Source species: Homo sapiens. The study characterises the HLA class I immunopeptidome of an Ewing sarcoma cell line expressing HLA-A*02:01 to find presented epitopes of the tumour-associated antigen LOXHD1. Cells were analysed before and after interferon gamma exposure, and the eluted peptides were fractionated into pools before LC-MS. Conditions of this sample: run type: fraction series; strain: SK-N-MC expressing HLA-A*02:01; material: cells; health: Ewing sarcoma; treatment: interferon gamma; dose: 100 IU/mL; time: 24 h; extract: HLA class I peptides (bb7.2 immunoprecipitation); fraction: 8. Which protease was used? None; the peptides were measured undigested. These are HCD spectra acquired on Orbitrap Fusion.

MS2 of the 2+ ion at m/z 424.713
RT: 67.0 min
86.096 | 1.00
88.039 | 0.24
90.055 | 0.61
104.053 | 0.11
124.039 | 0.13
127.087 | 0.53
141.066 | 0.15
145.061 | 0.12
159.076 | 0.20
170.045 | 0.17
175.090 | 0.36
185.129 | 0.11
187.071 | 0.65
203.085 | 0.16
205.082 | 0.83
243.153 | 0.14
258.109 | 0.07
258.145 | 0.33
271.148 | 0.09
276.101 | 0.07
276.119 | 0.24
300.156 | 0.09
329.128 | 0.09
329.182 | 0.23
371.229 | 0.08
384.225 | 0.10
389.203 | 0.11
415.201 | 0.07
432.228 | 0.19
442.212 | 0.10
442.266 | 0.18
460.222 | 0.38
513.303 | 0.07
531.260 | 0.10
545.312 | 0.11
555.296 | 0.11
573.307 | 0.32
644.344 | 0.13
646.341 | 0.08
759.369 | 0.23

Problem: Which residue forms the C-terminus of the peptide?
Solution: Alanine, i.e. A.

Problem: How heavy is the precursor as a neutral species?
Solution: 847.411 Da, from (m/z − 1.00728) × 2.

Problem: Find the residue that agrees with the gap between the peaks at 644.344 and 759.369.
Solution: A difference of 115.025 is observed; it matches aspartate (D), residue mass 115.027.

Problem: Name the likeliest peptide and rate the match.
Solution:
* AMSGLIADA	high, 99%

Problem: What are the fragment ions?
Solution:
* 86.096 = immonium L/I
* 88.039 = immonium D
* 90.055 = y(1)
* 104.053 = immonium M
* 145.061 = internal SG
* 175.090 = a(2)
* 185.129 = internal IA
* 187.071 = y(2)-H2O
* 203.085 = b(2)
* 205.082 = y(2)
* 258.109 = y(3)-H2O
* 258.145 = internal SGL
* 276.101 = internal MSG
* 276.119 = y(3)
* 300.156 = internal IAD
* 329.128 = b(4)-H2O
* 371.229 = internal SGLI
* 389.203 = y(4)
* 432.228 = a(5)
* 442.212 = b(5)-H2O
* 460.222 = b(5)
* 545.312 = a(6)
* 555.296 = b(6)-H2O
* 573.307 = b(6)
* 644.344 = b(7)
* 646.341 = y(7)
* 759.369 = b(8)

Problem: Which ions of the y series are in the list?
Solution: y1, y2, y3, y4 and y7.

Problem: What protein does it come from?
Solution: Proteasome subunit alpha type-5 (PSMA5, P28066), residues 77 to 85.

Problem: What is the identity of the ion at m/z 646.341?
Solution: The m/z 646.341 peak is y(7), meaning the last 7 residues (SGLIADA), charge 1+.

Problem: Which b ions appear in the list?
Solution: b2, b5, b6, b7 and b8.